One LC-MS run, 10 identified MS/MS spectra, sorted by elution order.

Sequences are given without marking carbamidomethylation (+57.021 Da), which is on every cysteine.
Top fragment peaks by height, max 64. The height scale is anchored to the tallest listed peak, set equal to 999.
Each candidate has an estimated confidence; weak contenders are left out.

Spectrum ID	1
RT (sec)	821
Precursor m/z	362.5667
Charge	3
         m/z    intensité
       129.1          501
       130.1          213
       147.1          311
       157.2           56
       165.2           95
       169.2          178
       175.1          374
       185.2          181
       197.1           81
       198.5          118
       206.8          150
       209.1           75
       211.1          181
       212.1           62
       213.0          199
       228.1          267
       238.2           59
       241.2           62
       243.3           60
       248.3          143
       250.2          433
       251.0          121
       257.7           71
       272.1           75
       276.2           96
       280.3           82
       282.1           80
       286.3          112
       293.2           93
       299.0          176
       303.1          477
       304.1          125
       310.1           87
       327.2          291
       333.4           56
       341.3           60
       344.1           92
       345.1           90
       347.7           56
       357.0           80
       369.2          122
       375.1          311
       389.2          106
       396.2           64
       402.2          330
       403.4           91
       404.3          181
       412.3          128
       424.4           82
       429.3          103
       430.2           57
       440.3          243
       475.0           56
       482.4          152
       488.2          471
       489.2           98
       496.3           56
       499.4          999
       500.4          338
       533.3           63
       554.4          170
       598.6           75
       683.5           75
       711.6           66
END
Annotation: 175.1 -> y1 | 303.1 -> y2 | 402.2 -> y3 | 499.4 -> y4 | 250.2 -> y4 2+ | 276.2 -> b2 | 375.1 -> b3 | 488.2 -> b4 | 403.4 -> y3 iso1 | 489.2 -> b4 iso1 | 500.4 -> y4 iso1
Proposed peptide: M(+15.99)KVLVPVKR (prob. 99%)
Chemical formula: C49H92N14O11S; Error: -0.7 ppm; Intensity explained: 38%; Bonds covered: 7 of 8

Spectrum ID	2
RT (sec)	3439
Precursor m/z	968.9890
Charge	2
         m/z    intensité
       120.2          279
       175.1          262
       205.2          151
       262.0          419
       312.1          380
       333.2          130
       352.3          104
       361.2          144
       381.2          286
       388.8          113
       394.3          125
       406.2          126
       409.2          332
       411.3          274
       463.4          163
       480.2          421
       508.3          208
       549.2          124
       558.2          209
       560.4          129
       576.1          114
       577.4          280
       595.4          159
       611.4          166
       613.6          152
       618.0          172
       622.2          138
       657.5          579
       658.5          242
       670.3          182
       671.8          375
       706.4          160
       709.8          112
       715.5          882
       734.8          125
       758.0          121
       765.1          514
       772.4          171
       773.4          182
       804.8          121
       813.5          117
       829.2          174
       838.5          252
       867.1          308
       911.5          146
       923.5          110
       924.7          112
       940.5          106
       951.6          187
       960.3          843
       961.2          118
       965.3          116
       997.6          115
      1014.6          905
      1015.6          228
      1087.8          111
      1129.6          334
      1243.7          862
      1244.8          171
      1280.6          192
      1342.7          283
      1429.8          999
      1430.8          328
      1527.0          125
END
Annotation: 175.1 -> y1 | 312.1 -> y2 | 411.3 -> y3 | 558.2 -> y4 | 657.5 -> y5 | 772.4 -> y6 | 1014.6 -> y9 | 1129.6 -> y10 | 1243.7 -> y11 | 622.2 -> y11 2+ | 1342.7 -> y12 | 671.8 -> y12 2+ | 1429.8 -> y13 | 715.5 -> y13 2+ | 765.1 -> y14 2+ | 838.5 -> y15 2+ | 867.1 -> y16 2+ | 205.2 -> b2 | 262.0 -> b3 | 409.2 -> b4 | 508.3 -> b5 | 595.4 -> b6 | 923.5 -> b9 | 1280.6 -> b13 | 813.5 -> b16 2+ | 394.3 -> y3-NH3 | 997.6 -> y9-NH3 | 577.4 -> b6-H2O | 381.2 -> a4 | 480.2 -> a5 | 940.5 -> y8-NH3 or y17 2+ | 960.3 -> precursor-H2O 2+ | 120.2 -> Imm-F | 658.5 -> y5 iso1 | 1015.6 -> y9 iso1 | 1244.8 -> y11 iso1 | 1430.8 -> y13 iso1
Proposed peptide: GFGFVSVNDGGKDVFVHR (prob. 99%)
Chemical formula: C88H129N25O25; Error: +2.2 ppm; Intensity explained: 78%; Bonds covered: 14 of 17

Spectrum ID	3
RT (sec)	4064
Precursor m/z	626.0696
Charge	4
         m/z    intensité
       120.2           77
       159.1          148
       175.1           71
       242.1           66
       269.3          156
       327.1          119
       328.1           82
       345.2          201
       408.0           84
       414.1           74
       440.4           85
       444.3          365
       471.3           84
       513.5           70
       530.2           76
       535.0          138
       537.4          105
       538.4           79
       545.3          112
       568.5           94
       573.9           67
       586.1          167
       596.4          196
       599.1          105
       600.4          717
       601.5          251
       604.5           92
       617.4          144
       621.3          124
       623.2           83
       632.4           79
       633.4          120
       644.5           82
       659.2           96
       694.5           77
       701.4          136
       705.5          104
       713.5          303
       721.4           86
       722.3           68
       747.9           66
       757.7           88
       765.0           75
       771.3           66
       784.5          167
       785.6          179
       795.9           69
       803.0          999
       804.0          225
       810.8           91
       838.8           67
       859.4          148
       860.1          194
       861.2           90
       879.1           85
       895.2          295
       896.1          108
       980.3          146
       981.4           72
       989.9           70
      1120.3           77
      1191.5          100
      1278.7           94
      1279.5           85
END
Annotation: 175.1 -> y1 | 345.2 -> y3 | 444.3 -> y4 | 600.4 -> y6 | 713.5 -> y7 | 784.5 -> y8 | 705.5 -> y14 2+ | 414.1 -> b4 | 1191.5 -> b11 | 596.4 -> b11 2+ | 1278.7 -> b12 | 803.0 -> b15 2+ | 859.4 -> b16 2+ | 895.2 -> b17 2+ | 980.3 -> b19 2+ | 757.7 -> b22 3+ | 159.1 -> a2 | 601.5 -> y6 iso1 | 1279.5 -> b12 iso1
Proposed peptide: DAQVAMSHHDVSPNDIALGVVIGR (prob. 99%)
Chemical formula: C106H173N33O35S; Error: +0.0 ppm; Intensity explained: 50%; Bonds covered: 13 of 23; Taxon: Methylorubrum extorquens

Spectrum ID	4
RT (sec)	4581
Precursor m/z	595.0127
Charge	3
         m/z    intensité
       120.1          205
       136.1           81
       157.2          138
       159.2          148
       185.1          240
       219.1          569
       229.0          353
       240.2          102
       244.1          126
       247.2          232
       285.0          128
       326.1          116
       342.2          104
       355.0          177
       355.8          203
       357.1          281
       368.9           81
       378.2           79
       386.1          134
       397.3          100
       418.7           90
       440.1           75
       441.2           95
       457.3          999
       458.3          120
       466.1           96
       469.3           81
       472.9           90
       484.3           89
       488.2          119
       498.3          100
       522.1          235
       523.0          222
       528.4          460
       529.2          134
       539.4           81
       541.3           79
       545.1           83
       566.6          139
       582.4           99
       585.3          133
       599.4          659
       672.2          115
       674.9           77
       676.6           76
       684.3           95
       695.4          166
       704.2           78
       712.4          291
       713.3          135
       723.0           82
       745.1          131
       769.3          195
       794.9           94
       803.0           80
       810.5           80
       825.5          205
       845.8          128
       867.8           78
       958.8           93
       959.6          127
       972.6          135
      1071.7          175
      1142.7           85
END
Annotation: 457.3 -> y5 | 528.4 -> y6 | 599.4 -> y7 | 825.5 -> y9 | 769.3 -> y16 2+ | 247.2 -> b2 | 1071.7 -> b10 | 342.2 -> y4-H2O | 585.3 -> b6-NH3 | 219.1 -> a2 | 229.0 -> y5 2+ or b2-H2O | 582.4 -> y7-NH3 or y12-H2O 2+ | 120.1 -> Imm-F | 458.3 -> y5 iso1 | 529.2 -> y6 iso1
Proposed peptide: VFAGNLKDLLLAAPAGGR (prob. 90%)
Chemical formula: C81H135N23O22; Error: +0.6 ppm; Intensity explained: 44%; Bonds covered: 6 of 17

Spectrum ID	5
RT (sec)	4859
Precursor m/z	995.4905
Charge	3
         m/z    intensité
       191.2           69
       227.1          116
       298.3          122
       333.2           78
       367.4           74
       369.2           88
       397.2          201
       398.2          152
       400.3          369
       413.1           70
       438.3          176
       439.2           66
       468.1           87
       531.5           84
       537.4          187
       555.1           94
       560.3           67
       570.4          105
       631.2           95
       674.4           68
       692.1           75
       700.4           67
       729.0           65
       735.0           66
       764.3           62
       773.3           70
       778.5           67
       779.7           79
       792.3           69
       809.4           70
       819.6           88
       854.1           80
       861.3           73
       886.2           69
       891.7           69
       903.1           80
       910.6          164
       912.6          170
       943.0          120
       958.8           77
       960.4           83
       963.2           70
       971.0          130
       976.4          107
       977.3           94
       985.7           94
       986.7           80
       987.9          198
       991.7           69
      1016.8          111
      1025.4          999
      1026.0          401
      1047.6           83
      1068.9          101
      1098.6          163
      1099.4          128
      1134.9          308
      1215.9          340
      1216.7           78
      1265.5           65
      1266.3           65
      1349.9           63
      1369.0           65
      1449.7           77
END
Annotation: 400.3 -> y4 | 570.4 -> y6 | 778.5 -> y8 | 1449.7 -> y14 | 912.6 -> y17 2+ | 976.4 -> y19 2+ | 1025.4 -> y20 2+ | 1098.6 -> y21 2+ | 1215.9 -> y23 2+ | 1265.5 -> y24 2+ | 910.6 -> y26 3+ | 943.0 -> y27 3+ | 555.1 -> b6 | 1047.6 -> b20 2+ | 438.3 -> b5-H2O | 537.4 -> b6-H2O | 700.4 -> b7-H2O | 439.2 -> b5-H2O iso1
Proposed peptide: SAPEAVYAFPGATCISVNEEIAHGIPGAR (prob. 90%)
Chemical formula: C131H202N36O42S; Error: -0.0 ppm; Intensity explained: 43%; Bonds covered: 13 of 28; Taxon: Methylorubrum extorquens

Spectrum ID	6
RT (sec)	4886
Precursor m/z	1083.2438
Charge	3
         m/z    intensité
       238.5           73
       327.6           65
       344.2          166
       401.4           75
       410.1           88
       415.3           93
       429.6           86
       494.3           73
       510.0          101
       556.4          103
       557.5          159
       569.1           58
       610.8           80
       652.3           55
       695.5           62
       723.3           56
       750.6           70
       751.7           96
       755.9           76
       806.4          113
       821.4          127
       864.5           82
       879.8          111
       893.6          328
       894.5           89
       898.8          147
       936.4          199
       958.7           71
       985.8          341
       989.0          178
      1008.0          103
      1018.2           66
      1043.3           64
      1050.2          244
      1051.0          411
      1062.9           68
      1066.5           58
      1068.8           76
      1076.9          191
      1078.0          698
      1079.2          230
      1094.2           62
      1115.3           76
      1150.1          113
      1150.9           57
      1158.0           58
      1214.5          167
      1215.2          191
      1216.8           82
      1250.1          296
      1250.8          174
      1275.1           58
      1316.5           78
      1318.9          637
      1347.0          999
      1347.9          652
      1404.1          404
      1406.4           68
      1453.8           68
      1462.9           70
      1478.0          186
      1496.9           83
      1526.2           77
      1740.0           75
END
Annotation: 401.4 -> y3 | 893.6 -> y15 2+ | 1008.0 -> y17 2+ | 1214.5 -> y21 2+ | 1250.1 -> y22 2+ | 1347.0 -> y24 2+ | 1526.2 -> y27 2+ | 1018.2 -> y27 3+ | 1050.2 -> y28 3+ | 556.4 -> b5 | 750.6 -> b7 | 821.4 -> b8 | 1462.9 -> b14 | 1216.8 -> b12-H2O | 415.3 -> a4
Proposed peptide: VPVFIGHAEAVNVEFERPISPEQATEILR (prob. 90%)
Chemical formula: C147H231N39O44; Error: +1.8 ppm; Intensity explained: 28%; Bonds covered: 8 of 28; Taxon: Methylorubrum extorquens

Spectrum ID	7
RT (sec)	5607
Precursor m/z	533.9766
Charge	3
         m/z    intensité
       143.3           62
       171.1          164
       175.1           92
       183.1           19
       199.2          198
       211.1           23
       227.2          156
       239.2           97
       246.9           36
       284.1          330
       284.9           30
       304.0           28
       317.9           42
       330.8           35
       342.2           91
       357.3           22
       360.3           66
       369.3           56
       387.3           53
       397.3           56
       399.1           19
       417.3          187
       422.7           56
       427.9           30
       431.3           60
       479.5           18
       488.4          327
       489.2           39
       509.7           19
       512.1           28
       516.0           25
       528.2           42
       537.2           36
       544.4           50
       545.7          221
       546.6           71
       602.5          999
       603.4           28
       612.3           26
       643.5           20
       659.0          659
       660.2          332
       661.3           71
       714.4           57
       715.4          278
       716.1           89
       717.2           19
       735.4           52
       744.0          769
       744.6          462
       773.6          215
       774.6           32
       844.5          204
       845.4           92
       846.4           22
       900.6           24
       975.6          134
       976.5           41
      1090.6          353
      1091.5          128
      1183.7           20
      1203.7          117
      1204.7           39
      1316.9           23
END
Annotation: 175.1 -> y1 | 417.3 -> y3 | 330.8 -> y5 2+ | 773.6 -> y6 | 387.3 -> y6 2+ | 844.5 -> y7 | 422.7 -> y7 2+ | 975.6 -> y8 | 488.4 -> y8 2+ | 1090.6 -> y9 | 545.7 -> y9 2+ | 1203.7 -> y10 | 602.5 -> y10 2+ | 1316.9 -> y11 | 659.0 -> y11 2+ | 715.4 -> y12 2+ | 744.0 -> y13 2+ | 171.1 -> b2 | 284.1 -> b3 | 397.3 -> b4 | 199.2 -> b4 2+ | 1183.7 -> b11 | 369.3 -> a4 | 774.6 -> y6 iso1 | 845.4 -> y7 iso1 | 976.5 -> y8 iso1 | 1091.5 -> y9 iso1 | 1204.7 -> y10 iso1
Proposed peptide: IGLLLDMALKDLER (prob. 99%)
Chemical formula: C71H126N18O21S; Error: +0.9 ppm; Intensity explained: 72%; Bonds covered: 11 of 13; Taxon: Methylorubrum extorquens

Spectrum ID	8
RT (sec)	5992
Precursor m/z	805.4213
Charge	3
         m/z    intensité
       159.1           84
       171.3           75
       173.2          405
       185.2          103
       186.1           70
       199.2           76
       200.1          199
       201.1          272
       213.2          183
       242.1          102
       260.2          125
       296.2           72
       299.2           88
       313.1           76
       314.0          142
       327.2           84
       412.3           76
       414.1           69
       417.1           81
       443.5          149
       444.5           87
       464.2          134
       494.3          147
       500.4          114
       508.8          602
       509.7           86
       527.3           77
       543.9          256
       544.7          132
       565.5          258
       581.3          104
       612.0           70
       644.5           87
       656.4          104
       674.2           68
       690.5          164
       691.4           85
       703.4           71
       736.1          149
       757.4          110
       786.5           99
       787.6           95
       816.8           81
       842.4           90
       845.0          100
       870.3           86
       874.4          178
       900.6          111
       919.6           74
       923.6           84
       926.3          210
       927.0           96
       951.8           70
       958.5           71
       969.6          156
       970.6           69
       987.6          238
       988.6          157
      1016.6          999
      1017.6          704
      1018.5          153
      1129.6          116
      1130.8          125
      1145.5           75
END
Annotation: 260.2 -> y2 | 464.2 -> y4 | 690.5 -> y6 | 919.6 -> y8 | 1016.6 -> y9 | 508.8 -> y9 2+ | 1129.6 -> y10 | 565.5 -> y10 2+ | 201.1 -> b2 | 314.0 -> b3 | 674.2 -> b7 | 874.4 -> b9 | 987.6 -> b10 | 543.9 -> b11 2+ | 242.1 -> y2-H2O | 296.2 -> b3-H2O | 969.6 -> b10-H2O | 173.2 -> a2 | 691.4 -> y6 iso1 | 970.6 -> b10-H2O iso1 | 988.6 -> b10 iso1 | 1017.6 -> y9 iso1
Proposed peptide: SLLESSGEALVAQLPDNPEGFLK (prob. 99%)
Chemical formula: C107H172N26O37; Error: +1.8 ppm; Intensity explained: 56%; Bonds covered: 12 of 22

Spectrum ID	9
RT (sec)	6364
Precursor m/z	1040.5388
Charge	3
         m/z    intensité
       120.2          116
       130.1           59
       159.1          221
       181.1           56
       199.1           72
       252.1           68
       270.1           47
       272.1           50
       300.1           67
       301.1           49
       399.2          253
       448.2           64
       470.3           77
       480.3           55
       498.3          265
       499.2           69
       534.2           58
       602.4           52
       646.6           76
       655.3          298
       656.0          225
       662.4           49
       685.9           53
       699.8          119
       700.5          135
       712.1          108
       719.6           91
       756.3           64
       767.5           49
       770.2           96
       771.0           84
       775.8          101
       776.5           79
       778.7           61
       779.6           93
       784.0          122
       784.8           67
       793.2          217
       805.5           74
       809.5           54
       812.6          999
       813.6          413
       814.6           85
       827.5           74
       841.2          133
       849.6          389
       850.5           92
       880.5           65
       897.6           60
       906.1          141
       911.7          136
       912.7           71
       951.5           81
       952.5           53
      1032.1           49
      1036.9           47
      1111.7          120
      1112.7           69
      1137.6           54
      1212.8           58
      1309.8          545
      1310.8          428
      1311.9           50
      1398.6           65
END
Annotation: 602.4 -> y5 | 812.6 -> y7 | 911.7 -> y8 | 1111.7 -> y10 | 1212.8 -> y11 | 1309.8 -> y12 | 655.3 -> y12 2+ | 712.1 -> y13 2+ | 534.2 -> b4 | 662.4 -> b5 | 809.5 -> b6 | 880.5 -> b7 | 951.5 -> b8 | 1137.6 -> b10 | 1398.6 -> b12 | 699.8 -> b12 2+ | 793.2 -> b13 2+ | 849.6 -> b14 2+ | 906.1 -> b15 2+ | 784.0 -> b13-H2O 2+ | 120.2 -> Imm-F | 159.1 -> Imm-W | 813.6 -> y7 iso1 | 912.7 -> y8 iso1 | 952.5 -> b8 iso1 | 1112.7 -> y10 iso1 | 1310.8 -> y12 iso1
Proposed peptide: FRDDQFAAGENFWLIPTAEVPLTNLVR (prob. 99%)
Chemical formula: C144H215N37O41; Error: +2.2 ppm; Intensity explained: 62%; Bonds covered: 15 of 26; Taxon: Methylorubrum extorquens

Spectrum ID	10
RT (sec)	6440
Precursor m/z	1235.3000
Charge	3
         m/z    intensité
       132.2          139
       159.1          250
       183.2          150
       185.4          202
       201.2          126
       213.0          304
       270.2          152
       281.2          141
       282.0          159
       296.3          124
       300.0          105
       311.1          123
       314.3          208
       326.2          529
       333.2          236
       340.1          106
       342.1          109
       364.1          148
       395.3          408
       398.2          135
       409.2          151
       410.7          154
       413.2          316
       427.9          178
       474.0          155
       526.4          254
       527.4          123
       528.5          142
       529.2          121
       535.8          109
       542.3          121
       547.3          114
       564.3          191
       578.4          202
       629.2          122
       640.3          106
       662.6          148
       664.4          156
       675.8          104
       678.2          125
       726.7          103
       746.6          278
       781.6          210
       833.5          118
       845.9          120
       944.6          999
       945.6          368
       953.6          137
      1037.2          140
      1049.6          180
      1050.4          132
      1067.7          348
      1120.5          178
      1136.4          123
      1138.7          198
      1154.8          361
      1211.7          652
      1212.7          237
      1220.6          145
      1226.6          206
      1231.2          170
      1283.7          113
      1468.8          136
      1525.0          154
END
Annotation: 333.2 -> y2 | 547.3 -> y4 | 662.6 -> y5 | 944.6 -> y8 | 1211.7 -> y11 | 1525.0 -> y15 | 213.0 -> b2 | 326.2 -> b3 | 526.4 -> b5 | 781.6 -> b8 | 953.6 -> b10 | 1067.7 -> b11 | 1049.6 -> b11-H2O | 185.4 -> a2 | 1154.8 -> y10 or b22 2+ | 159.1 -> Imm-W | 945.6 -> y8 iso1 | 1050.4 -> b11-H2O iso1 | 1212.7 -> y11 iso1
Proposed peptide: IVLLSPTGTANPYYAEFGWVGANAGPLPNADTLWK (prob. 90%)
Chemical formula: C174H255N41O49; Error: +1.6 ppm; Intensity explained: 46%; Bonds covered: 12 of 34; Taxon: Methylorubrum extorquens

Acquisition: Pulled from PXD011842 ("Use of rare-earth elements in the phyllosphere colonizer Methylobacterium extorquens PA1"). This sample is of Methylorubrum extorquens PA1 origin. Sample details: strain: PA1; material: bacterial cells. The proteins had been digested by trypsin. Instrument: Orbitrap Fusion (fragmentation by HCD). The fragment scans are low resolution (about ±0.5 m/z).